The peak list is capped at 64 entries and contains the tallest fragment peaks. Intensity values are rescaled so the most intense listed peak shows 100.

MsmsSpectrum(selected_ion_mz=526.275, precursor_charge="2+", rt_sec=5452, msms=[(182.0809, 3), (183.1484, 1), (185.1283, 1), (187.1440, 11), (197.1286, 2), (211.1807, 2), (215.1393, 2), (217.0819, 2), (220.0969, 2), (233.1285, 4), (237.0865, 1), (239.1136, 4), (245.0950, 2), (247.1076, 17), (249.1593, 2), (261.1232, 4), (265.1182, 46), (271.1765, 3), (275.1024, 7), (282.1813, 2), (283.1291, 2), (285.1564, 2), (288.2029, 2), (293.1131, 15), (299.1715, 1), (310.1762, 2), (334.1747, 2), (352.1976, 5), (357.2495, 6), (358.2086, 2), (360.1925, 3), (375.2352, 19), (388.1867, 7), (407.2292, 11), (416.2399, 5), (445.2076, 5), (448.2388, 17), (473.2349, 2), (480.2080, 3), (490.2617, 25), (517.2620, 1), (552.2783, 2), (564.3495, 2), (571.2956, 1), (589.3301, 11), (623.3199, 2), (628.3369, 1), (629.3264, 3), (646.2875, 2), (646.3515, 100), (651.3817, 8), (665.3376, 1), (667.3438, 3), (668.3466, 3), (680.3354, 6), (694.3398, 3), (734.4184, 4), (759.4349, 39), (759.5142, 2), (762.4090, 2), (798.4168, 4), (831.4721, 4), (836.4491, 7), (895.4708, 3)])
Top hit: EYIGVDSLR
Confidence: 0.99
Mods: none; Theoretical neutral mass: 1050.5346 Da; Intensity explained: 62%; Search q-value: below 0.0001; Measured neutral mass: 1050.535 Da; Order not shown by the fragments: E1-Y2, L8-R9
Identified fragments: 265.12: a2, 271.18: y2-NH3, 275.10: b2-H2O, 288.20: y2, 293.11: b2, 334.17: internal YIG, 358.21: y3-NH3, 375.24: y3, 388.19: b3-H2O, 445.21: b4-H2O, 473.23: y4-NH3, 490.26: y4, 589.33: y5, 628.34: y6-H2O, 629.33: y6-NH3, 646.35: y6, 759.43: y7

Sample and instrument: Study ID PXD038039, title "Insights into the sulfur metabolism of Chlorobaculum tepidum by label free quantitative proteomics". Source organism: Chlorobaculum tepidum TLS. Experimental condition: material: whole cell lysate; time: 40 hours post incubation. Enzyme: trypsin. Fragmentation was done with HCD.